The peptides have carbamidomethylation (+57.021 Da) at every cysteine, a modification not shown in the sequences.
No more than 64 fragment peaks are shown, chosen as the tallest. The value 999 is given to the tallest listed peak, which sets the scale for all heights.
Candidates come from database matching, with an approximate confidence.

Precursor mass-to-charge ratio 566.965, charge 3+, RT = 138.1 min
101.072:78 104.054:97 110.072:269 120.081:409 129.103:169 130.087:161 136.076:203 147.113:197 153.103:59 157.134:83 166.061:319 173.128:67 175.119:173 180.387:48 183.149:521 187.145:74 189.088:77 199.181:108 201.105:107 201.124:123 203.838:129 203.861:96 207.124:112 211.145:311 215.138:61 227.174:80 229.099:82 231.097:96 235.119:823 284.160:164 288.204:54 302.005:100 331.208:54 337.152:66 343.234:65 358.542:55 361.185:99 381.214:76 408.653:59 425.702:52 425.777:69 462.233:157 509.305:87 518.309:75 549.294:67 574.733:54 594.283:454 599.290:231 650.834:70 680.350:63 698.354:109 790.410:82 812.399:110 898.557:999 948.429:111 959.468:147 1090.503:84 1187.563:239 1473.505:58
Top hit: PLSTLPMFNVHTGER
Match confidence: 0.90
Modifications: none
Molecular formula: C75H119N21O22S
Monoisotopic mass: 1697.8559 Da
Matched intensity: 39%
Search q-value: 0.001
Residues the ladder does not order: P1-L2, S3-T4, G13-E14
What each peak is:
- a2+, 183.149
- y10++, 594.283
- Imm-F, 120.081
- b2+, 211.145
- Imm-H, 110.072
- y10+, 1187.563
- y5+, 599.290
- y1+, 175.119
- y4+, 462.233
- y8+, 959.468
- y7+, 812.399
- y6+, 698.354
- y3+, 361.185
- Imm-M, 104.054
- y9+, 1090.503
- b4-H2O+, 381.214
- y11++, 650.834
- y6-H2O+, 680.350

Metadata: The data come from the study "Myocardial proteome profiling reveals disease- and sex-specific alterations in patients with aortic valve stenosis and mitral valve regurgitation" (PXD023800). The sample comes from Homo sapiens. Digested with trypsin. The fragmentation method was HCD.